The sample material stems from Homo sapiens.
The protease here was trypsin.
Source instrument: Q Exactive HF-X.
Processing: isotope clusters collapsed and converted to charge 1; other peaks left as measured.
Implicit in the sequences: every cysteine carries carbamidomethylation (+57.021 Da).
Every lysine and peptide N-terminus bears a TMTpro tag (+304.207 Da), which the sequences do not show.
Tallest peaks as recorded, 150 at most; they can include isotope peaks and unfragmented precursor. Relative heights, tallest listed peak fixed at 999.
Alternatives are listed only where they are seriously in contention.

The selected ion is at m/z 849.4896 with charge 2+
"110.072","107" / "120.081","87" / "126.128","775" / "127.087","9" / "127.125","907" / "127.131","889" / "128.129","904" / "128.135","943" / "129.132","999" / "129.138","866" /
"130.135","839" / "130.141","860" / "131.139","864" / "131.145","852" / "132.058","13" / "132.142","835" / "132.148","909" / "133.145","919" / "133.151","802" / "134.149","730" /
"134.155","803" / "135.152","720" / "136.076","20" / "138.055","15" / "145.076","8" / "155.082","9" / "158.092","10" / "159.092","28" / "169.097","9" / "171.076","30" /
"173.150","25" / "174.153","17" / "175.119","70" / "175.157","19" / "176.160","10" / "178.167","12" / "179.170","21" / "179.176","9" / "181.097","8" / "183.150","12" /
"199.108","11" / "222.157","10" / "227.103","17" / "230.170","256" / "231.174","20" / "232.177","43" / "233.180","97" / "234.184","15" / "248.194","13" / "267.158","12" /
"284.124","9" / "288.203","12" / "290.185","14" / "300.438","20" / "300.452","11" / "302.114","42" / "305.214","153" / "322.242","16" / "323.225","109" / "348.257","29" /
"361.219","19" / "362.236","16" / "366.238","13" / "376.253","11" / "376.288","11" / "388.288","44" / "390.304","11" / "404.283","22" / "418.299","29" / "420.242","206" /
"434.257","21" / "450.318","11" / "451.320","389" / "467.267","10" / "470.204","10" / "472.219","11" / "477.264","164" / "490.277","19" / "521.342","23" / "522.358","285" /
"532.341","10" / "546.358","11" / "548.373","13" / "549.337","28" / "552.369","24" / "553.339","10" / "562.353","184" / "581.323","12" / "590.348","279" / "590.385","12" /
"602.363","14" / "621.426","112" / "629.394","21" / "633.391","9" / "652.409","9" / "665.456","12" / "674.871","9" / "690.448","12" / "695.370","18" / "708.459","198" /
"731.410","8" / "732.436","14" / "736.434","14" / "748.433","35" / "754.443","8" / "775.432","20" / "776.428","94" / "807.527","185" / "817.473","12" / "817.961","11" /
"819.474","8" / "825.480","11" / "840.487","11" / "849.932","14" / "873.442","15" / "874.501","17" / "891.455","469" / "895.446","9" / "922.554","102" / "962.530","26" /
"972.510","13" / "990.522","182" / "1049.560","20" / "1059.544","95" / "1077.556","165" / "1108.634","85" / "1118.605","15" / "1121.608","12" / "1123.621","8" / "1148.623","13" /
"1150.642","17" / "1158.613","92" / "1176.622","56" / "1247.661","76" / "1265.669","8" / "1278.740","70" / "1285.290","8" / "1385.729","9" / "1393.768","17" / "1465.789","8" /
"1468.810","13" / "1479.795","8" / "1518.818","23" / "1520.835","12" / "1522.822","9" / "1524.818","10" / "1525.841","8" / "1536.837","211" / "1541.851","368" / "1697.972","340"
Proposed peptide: DGIWDVSVAK
Posterior probability: 99%
Modifications: only the fixed ones
Theoretical neutral mass: 1696.9645 Da
Precursor error: +0.1 ppm
Matched intensity: 88%
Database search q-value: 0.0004
Source protein: WD repeat-containing protein 37 (WDR37, Q9Y2I8)
Protein positions: 157-166
Organism: Homo sapiens
Residues whose order the peaks leave open: none
What each peak is: 129.132 [tag reporter], 128.135 [tag reporter], 133.145 [tag reporter], 132.148 [tag reporter], 127.125 [tag reporter], 128.129 [tag reporter], 127.131 [tag reporter], 129.138 [tag reporter], 131.139 [tag reporter], 130.141 [tag reporter], 131.145 [tag reporter], 130.135 [tag reporter], 132.142 [tag reporter], 134.155 [tag reporter], 133.151 [tag reporter], 126.128 [tag reporter], 134.149 [tag reporter], 135.152 [tag reporter], 891.455 [b5], 451.320 [y1], 1697.972 [parent], 522.358 [y2], 590.348 [b3], 420.242 [b1], 708.459 [y4], 807.527 [y5], 562.353 [a3], 990.522 [b6], 1077.556 [b7], 477.264 [b2], 305.214 [cleaved tag], 621.426 [y3], 922.554 [y6], 1059.544 [b7-H2O], 776.428 [b4], 1158.613 [b8-H2O], 1108.634 [y7], 1247.661 [b9], 1278.740 [y9], 1176.622 [b8], 302.114 [internal-WD], 748.433 [a4], 159.092 [imm. W], 962.530 [a6], 1049.560 [a7], 873.442 [b5-H2O], 602.363 [y8-H2O 2+], 1148.623 [a8], 972.510 [b6-H2O], 690.448 [y4-H2O], 840.487 [parent-H2O 2+], 472.219 [internal-GIWD]